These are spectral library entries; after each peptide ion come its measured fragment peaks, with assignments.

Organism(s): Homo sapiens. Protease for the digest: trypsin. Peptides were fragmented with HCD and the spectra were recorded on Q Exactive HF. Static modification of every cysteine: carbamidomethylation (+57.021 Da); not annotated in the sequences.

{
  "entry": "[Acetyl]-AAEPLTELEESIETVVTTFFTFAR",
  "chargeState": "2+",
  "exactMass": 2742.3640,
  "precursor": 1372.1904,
  "mass": [111.282,143.605,147.309,151.875,201.103,217.067,217.093,246.155,294.180,303.286,312.192,314.135,393.227,423.226,441.233,494.272,524.274,607.311,625.325,641.339,683.360,701.536,736.350,788.414,812.412,867.437,889.452,990.508,997.471,1089.578,1188.624,1189.651,1290.700,1418.740,1419.710,1747.828,1876.898,1877.928],
  "height": [127,125,120,137,159,687,322,187,139,318,215,296,161,161,184,192,176,250,155,230,260,147,517,299,202,251,335,618,175,999,310,193,245,311,319,161,162,236],
  "annotation": ["","","","","","","","y2","int(PLT-H2O)","","int(PLT)","b3","y3","","int(EPLT)","y4","b5","b6-H2O","b6","y5","int(PLTELE)","","b7-H2O","y6","","b8","y7","y8","","y9","y10","","","y12","","","y16",""]
}
ID confidence: confident

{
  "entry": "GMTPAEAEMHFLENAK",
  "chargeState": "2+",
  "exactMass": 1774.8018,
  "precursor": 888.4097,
  "mass": [113.071,120.081,129.102,130.087,131.118,136.076,141.102,147.113,161.074,169.097,175.119,181.098,189.069,200.139,218.150,225.123,228.134,242.150,270.145,290.117,292.130,298.140,326.135,332.193,343.161,369.178,403.230,405.214,442.229,461.236,473.279,498.218,533.272,574.319,659.806,721.390,734.852,743.853,766.314,785.367,794.377,803.404,858.450,913.382,916.484,989.487,1026.470,1031.512,1091.545,1092.552,1118.530,1130.583,1189.563,1220.591,1221.596,1243.669,1318.609,1333.672,1334.677,1371.716,1389.640,1486.697,1534.784,1548.778],
  "height": [256,87,237,125,112,115,203,273,343,304,92,82,628,679,215,82,563,432,109,266,168,324,86,214,627,141,152,168,225,164,99,118,107,204,124,218,86,999,95,83,213,237,313,106,175,274,103,390,198,308,249,358,394,143,275,190,166,84,219,91,140,376,122,114],
  "annotation": ["","imm(F)","y1-H2O","y1-NH3","","","int(PA-CO)","y1","a2","int(PA)","","","b2","y2-H2O","y2","","","","int(TPA)","b3","","int(PAE)","","y3","","int(PAEA)","","","","y4","","int(PAEAE)","","y5","y11++","y6","y13-H2O++","y13++","","y14-H2O++","y14++","","y7","","","y8","","","","","y9","","y10","","","","y11","","","","y12","y13","",""]
}
ID confidence: confident

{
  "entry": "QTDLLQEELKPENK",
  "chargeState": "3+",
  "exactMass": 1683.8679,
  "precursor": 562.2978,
  "mass": [101.071,102.055,104.053,110.072,120.081,129.066,129.102,130.086,131.118,136.076,140.071,143.118,147.113,169.133,171.077,175.119,185.092,185.165,187.144,195.076,197.129,201.123,213.087,213.160,215.139,216.098,216.400,217.133,223.155,229.118,230.115,242.150,245.129,251.150,261.156,272.172,344.196,361.198,413.204,440.214,441.201,487.251,488.764,548.787,549.280,553.300,556.293,557.790,614.331,615.346,681.335,728.427,745.442,763.366,780.403,810.402,857.483,873.494,879.467,907.472,908.473,939.435,986.539,987.556],
  "height": [373,190,95,524,391,98,743,209,154,293,163,89,290,210,88,158,157,165,999,148,237,225,81,120,199,188,209,151,308,110,96,248,219,394,297,142,104,84,94,164,125,600,253,214,336,196,235,167,221,200,324,134,127,113,351,86,127,379,288,203,535,92,316,171],
  "annotation": ["a1","imm(E)","","","","","y1-H2O","y1-NH3","","","","","y1","","","","","","","","","","b2-NH3","","","","","","","","b2","","","","y2","","","","","b4-H2O","b4-NH3","y4","","y9-H2O++","y9-NH3++","b5-H2O","parent-H2O+++","y9++","y10++","y5","","y6","","","","b7-H2O","","","","","","b8-H2O","",""]
}
ID confidence: confident